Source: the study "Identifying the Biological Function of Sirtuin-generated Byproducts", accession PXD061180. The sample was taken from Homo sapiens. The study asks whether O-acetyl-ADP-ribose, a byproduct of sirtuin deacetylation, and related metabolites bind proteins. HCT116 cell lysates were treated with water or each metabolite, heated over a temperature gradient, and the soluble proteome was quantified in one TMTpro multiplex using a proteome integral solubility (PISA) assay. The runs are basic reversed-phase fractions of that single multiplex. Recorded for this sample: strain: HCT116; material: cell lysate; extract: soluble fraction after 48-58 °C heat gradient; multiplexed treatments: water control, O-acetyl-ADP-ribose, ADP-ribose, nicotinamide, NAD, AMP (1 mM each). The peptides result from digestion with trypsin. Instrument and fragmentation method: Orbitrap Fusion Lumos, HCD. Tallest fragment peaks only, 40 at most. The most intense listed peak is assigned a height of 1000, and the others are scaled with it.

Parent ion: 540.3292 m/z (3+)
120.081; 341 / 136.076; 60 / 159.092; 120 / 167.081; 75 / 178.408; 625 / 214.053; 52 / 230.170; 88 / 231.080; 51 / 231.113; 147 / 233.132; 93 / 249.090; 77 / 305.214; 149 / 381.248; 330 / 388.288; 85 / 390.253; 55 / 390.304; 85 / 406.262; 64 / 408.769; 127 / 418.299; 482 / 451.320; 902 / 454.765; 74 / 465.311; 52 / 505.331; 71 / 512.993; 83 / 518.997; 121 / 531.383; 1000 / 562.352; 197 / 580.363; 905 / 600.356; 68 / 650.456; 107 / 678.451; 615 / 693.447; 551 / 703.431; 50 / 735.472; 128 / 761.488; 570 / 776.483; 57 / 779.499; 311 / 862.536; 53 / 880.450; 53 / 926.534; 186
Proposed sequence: [TMTpro]-LLFTM[Oxidation]LEK[TMTpro]
Certainty: near certain, 99%
Modifications: a TMTpro tag on the N-terminus, oxidation on M5 and a TMTpro tag on K8
Formula: C63[13C]14H129N11[15N]4O19S
Cleavages seen: 7 of 7
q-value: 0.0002
From protein: Condensin complex subunit 1 (NCAPD2, Q15021)
Residues the ladder does not order: none
Ions assigned: imm. F (120.081); int. TM[Oxidation]-H2O (231.080); int. TM[Oxidation] (249.090); tag ion (305.214); a1+ (390.304); b1+ (418.299); y1+ (451.320); p-CH4SO+++ (518.997); b2+ (531.383); y2-H2O+ (562.352); y2+ (580.363); a3+ (650.456); b3+ (678.451); y3+ (693.447); b4-H2O+ (761.488); y4-CH4SO+ (776.483); b4+ (779.499); b5-CH4SO+ (862.536); b5+ (926.534)